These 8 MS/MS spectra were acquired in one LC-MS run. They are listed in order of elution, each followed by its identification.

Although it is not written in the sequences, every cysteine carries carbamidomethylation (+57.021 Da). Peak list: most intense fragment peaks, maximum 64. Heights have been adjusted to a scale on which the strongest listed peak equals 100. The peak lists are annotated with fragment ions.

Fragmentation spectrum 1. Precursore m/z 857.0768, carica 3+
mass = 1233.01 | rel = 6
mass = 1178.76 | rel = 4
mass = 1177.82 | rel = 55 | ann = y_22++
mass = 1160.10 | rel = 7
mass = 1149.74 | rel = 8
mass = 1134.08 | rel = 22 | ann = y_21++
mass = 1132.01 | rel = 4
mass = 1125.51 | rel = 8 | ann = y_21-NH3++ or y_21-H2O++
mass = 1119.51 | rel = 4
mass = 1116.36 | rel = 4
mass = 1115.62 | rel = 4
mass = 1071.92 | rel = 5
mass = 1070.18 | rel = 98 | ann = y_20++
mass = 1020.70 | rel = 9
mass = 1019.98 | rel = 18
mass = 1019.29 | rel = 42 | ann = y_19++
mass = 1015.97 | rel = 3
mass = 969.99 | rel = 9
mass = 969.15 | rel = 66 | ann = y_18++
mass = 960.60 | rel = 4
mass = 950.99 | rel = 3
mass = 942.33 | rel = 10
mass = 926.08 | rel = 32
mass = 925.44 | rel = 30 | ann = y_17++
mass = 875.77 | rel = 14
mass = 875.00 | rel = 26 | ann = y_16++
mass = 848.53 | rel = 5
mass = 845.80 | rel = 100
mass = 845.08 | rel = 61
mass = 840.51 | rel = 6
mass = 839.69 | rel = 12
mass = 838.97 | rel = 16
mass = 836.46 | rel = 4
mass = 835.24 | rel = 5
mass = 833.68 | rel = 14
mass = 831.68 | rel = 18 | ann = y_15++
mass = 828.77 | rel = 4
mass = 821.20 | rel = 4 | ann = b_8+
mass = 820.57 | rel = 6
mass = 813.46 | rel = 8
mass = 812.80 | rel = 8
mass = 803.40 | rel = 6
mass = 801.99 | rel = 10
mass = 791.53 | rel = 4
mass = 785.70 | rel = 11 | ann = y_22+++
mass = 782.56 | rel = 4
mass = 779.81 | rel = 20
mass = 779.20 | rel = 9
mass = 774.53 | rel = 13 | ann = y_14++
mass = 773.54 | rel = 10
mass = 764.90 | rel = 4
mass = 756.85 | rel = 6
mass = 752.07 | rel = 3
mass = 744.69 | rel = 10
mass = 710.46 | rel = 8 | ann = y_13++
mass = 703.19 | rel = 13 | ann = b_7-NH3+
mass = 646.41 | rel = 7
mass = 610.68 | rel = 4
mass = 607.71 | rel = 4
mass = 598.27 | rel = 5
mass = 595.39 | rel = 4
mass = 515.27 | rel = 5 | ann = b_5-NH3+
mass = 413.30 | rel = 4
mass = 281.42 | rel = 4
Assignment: NTSQTTSTSNQEANSAKSINQTTR (prob. 99%)
Calculated monoisotopic mass: 2568.2012 Da; Error: +2.9 ppm; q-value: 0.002; Protein match: Mannose-specific adhesin, LPXTG-motif cell wall anchor (msa, F9UN23)

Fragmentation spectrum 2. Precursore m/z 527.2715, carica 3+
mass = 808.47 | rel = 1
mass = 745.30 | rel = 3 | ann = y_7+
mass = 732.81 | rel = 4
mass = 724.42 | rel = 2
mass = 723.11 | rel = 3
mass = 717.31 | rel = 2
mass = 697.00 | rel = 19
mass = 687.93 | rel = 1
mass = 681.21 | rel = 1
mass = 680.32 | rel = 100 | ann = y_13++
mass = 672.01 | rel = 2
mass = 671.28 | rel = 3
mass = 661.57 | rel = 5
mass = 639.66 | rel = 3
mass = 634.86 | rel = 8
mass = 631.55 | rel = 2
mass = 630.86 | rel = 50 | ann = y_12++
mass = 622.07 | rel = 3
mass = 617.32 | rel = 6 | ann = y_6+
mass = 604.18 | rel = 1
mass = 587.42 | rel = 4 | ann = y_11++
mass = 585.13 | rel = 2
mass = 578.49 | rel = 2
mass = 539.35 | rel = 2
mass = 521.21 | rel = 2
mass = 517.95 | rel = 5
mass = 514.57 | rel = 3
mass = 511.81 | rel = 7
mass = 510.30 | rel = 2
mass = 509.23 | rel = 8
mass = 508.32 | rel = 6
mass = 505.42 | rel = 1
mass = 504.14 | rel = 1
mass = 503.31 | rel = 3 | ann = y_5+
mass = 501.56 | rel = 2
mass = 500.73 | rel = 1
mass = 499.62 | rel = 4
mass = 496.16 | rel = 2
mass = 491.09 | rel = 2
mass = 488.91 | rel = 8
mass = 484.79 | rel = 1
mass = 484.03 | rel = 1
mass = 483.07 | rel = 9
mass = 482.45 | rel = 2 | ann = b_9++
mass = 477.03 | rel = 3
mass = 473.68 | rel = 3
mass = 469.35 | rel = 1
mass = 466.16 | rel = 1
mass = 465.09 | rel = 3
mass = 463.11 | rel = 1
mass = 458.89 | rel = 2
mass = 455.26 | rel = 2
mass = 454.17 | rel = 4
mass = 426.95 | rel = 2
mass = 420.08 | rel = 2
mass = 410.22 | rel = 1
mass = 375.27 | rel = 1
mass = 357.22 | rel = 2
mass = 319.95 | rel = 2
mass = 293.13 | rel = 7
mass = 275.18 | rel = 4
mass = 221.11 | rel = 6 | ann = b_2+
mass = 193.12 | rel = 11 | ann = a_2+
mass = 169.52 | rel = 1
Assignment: GYVSEDLAKNPTTGK (prob. 99%)
Calculated monoisotopic mass: 1578.7890 Da; Error: +2.4 ppm; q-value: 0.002; Protein match: Oligopeptide ABC transporter, substrate binding protein (oppA, F9UN51)

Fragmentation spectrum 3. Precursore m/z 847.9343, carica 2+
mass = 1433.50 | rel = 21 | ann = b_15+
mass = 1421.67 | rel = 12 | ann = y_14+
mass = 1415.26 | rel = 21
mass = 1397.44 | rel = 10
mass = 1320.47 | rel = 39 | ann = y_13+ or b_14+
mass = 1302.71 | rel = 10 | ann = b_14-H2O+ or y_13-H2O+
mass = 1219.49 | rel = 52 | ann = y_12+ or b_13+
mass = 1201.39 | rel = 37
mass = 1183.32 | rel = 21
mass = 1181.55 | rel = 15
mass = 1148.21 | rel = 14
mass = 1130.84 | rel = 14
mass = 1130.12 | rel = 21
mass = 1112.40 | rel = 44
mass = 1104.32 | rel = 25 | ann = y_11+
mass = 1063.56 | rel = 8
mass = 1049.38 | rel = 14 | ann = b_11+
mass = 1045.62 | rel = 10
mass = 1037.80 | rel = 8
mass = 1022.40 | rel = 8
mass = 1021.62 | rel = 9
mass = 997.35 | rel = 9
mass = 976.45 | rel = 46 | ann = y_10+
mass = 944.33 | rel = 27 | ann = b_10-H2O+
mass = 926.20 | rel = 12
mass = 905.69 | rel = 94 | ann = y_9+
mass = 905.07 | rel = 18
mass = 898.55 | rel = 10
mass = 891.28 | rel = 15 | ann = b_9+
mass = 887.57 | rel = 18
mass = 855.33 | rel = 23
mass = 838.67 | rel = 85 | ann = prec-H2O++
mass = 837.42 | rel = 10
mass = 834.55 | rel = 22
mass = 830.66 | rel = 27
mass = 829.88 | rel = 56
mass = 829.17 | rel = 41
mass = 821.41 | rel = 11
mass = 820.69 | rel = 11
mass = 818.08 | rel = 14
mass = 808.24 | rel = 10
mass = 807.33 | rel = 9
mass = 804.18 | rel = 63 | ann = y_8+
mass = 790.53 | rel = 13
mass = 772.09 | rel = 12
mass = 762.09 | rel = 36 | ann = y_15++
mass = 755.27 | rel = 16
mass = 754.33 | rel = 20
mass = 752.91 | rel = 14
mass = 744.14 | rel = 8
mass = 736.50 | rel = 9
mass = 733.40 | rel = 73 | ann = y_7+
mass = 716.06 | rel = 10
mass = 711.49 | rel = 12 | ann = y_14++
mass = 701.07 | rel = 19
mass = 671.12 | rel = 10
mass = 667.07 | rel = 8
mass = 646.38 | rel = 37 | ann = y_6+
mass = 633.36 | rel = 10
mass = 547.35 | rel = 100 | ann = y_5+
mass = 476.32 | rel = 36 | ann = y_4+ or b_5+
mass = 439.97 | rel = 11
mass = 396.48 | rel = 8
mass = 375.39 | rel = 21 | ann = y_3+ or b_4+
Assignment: TATTTDQATASVATLSR (prob. 99%)
Calculated monoisotopic mass: 1693.8483 Da; Error: +3.4 ppm; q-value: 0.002; Protein match: Cell surface protein, LPXTG-motif cell wall anchor (lp_0197, F9UT05)

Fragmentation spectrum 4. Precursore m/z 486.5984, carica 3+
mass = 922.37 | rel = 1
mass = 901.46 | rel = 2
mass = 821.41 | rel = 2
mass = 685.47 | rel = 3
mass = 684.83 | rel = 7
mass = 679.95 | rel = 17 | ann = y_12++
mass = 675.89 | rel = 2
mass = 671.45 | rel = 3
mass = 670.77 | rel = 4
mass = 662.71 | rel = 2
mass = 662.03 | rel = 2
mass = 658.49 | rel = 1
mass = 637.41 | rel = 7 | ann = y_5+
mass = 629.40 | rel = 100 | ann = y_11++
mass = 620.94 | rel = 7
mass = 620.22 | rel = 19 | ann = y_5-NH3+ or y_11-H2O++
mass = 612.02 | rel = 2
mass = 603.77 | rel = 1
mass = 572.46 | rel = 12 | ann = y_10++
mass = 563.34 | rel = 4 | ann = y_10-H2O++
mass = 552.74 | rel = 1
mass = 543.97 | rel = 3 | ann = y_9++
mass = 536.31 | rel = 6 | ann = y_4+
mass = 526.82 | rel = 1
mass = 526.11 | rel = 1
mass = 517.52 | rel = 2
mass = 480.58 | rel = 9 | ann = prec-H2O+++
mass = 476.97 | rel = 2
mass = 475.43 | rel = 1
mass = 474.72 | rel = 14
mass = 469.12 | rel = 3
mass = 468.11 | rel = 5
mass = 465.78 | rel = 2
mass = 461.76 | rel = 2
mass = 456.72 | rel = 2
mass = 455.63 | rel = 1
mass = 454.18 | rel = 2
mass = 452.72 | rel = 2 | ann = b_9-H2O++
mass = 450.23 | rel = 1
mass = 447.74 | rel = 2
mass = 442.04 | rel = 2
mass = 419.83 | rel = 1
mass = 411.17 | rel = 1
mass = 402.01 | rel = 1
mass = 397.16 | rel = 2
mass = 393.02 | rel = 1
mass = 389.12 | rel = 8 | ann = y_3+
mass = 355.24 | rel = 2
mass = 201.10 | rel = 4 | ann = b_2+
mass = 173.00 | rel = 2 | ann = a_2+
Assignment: VTNGGKTYTFTLR (prob. 99%)
Calculated monoisotopic mass: 1456.7674 Da; Error: +4.1 ppm; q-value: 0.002; Protein match: Oligopeptide ABC transporter, substrate binding protein (oppA, F9UN51)

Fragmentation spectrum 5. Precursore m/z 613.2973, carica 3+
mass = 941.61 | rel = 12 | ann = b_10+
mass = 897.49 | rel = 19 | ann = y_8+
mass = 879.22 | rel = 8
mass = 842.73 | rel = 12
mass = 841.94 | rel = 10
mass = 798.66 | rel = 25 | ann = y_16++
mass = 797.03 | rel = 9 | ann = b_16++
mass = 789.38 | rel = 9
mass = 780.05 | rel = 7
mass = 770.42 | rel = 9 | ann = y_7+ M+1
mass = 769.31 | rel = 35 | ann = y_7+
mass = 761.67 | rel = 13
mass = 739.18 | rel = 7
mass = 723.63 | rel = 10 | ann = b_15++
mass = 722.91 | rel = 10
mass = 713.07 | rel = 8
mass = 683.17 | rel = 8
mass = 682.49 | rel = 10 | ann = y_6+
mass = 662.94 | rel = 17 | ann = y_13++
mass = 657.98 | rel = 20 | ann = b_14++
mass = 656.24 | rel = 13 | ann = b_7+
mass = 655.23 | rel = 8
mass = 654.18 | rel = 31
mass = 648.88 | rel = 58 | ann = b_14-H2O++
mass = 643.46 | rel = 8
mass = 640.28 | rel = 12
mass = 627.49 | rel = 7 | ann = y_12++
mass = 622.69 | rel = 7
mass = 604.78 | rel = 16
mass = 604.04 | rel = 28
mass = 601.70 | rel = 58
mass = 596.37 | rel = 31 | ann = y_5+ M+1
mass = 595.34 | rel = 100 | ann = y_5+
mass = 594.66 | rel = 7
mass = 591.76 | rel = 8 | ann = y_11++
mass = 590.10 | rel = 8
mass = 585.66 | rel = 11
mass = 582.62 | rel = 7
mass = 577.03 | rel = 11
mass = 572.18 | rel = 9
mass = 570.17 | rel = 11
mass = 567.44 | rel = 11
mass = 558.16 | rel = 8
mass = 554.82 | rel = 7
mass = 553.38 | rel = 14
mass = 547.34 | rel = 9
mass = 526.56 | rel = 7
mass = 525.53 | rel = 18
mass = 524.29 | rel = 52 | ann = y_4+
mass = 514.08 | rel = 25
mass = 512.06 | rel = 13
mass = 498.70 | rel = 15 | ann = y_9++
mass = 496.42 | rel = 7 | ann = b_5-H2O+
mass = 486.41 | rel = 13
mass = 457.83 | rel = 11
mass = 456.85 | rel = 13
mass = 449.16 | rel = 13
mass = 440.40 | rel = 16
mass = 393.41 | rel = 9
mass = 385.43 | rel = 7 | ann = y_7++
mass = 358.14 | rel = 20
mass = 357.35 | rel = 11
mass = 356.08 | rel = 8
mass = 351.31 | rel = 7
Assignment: IETAVAADAVQSSAMM(ox)AR (prob. 90%) / IETAVAADAVQSSAM(ox)MAR (prob. 10%)
Calculated monoisotopic mass: 1836.8710 Da; Error: -0.5 ppm; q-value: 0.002; Protein match: Cell wall hydrolase/muramidase (acm2, F9URD9)

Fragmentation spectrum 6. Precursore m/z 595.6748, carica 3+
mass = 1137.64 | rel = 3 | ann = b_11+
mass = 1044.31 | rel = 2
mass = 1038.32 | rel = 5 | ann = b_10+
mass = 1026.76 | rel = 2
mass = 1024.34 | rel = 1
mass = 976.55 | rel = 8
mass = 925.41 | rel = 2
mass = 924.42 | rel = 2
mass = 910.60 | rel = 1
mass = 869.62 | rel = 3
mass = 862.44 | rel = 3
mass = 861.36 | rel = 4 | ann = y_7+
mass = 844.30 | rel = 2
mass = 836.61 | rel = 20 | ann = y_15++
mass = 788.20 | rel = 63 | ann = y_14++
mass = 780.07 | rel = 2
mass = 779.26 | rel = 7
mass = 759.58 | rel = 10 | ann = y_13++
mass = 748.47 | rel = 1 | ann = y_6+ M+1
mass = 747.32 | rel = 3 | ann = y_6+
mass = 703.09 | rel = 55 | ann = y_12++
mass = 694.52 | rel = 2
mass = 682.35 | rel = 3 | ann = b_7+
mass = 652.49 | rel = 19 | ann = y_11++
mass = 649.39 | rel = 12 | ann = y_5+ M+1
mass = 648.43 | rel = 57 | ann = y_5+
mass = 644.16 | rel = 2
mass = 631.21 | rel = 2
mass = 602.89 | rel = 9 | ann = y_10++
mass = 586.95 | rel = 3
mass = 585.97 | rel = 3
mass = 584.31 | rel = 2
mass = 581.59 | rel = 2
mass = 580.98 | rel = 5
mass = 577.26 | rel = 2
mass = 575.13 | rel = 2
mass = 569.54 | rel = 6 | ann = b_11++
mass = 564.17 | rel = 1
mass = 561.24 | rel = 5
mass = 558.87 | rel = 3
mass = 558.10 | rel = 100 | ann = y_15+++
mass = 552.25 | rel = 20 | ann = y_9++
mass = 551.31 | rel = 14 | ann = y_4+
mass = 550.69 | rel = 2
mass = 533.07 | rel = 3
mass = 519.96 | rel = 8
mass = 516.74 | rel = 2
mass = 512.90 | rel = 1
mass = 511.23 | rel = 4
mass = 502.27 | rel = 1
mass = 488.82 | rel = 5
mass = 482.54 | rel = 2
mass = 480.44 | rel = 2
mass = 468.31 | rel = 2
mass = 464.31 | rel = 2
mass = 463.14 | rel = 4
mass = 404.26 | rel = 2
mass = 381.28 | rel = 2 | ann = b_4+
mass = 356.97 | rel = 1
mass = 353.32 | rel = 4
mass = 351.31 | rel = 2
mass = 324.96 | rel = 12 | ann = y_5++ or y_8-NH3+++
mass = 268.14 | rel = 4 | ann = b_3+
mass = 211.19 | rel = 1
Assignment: LPGLTVTNQNVPFKTR (prob. 99%)
Calculated monoisotopic mass: 1783.9945 Da; Error: +4.5 ppm; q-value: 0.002; Protein match: Oligopeptide ABC transporter, substrate binding protein (oppA, F9UN51)

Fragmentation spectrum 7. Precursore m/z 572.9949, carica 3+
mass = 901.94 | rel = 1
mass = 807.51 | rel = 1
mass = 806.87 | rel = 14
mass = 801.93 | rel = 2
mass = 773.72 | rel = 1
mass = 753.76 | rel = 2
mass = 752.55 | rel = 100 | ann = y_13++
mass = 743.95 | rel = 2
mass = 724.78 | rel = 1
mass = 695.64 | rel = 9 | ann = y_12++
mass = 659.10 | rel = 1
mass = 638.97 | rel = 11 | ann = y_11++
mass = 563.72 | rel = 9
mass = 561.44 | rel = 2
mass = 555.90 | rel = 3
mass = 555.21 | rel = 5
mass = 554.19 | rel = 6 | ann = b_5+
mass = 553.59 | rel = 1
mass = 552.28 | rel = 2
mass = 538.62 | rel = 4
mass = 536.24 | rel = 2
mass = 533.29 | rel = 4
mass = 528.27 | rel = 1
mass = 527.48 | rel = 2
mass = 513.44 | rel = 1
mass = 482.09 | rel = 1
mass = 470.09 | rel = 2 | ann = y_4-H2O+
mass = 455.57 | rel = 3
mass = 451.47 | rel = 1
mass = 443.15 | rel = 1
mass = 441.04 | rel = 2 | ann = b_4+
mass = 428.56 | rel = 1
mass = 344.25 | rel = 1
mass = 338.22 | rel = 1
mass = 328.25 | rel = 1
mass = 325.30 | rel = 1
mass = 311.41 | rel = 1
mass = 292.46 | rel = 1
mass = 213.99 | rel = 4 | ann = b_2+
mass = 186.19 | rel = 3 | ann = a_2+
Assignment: NVNLIYVGDKLQVNK (prob. 90%)
Calculated monoisotopic mass: 1715.9570 Da; Error: +3.4 ppm; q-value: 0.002; Protein match: Extracellular transglycosylase, with LysM peptidoglycan binding domain (lp_2847, F9URU9)

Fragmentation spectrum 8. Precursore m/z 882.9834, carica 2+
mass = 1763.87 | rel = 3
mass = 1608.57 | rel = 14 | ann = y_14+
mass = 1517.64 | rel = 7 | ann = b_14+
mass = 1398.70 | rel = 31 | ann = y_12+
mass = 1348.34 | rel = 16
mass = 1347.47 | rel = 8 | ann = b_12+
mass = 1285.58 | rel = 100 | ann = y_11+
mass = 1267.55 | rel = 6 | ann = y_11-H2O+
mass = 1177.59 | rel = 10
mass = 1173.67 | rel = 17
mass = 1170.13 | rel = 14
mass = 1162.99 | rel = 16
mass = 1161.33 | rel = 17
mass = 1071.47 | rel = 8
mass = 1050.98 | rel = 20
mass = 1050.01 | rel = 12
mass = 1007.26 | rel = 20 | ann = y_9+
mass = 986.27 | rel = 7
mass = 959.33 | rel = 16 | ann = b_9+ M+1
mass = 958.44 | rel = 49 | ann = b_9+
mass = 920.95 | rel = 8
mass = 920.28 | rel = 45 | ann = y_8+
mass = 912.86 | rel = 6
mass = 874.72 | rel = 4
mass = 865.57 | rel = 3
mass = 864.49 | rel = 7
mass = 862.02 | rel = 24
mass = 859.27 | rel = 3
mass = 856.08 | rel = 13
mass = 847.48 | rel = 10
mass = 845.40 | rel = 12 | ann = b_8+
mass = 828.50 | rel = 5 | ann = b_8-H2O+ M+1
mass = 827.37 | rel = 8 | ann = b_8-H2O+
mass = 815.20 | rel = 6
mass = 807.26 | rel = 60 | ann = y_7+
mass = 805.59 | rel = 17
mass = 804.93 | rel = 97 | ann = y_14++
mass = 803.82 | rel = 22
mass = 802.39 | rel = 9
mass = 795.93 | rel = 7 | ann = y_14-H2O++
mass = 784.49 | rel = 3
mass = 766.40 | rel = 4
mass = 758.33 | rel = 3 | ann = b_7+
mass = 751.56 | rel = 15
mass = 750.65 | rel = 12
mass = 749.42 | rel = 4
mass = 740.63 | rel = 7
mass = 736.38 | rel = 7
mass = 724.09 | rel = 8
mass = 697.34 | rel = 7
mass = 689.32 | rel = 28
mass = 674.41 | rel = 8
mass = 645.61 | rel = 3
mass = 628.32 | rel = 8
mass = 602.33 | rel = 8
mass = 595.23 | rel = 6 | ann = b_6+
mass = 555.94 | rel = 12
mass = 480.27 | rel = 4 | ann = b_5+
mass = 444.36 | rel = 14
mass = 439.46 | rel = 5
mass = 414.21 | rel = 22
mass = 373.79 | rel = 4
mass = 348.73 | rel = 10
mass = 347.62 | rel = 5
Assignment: GVPLIDYSLPYEAVTK (prob. 99%)
Calculated monoisotopic mass: 1763.9346 Da; Error: +10.0 ppm; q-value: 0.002; Protein match: Iron chelatin ABC transporter, substrate binding protein (fhuD, F9USL7)

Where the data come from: The analysed material came from Lactiplantibacillus plantarum WCFS1. Lactobacillus plantarum WCFS1 wild type and its lgt (prolipoprotein diacylglyceryl transferase) deletion mutant were compared by proteomics of culture supernatant proteins. The aim was to see how loss of lipoprotein acylation changes the secreted proteins, including release of lipoproteins. Sample conditions: strain: WCFS1; material: culture supernatant proteins; medium: chemically defined medium; extract: TCA precipitation, SDS-PAGE gel slices; genotype: lgt deletion mutant; fraction: gel slice 1. Protein cleavage by trypsin. The mass spectrometer used was LTQ Orbitrap, with CID as the fragmentation method. Fragment masses are of low resolution, good to about 0.5 m/z.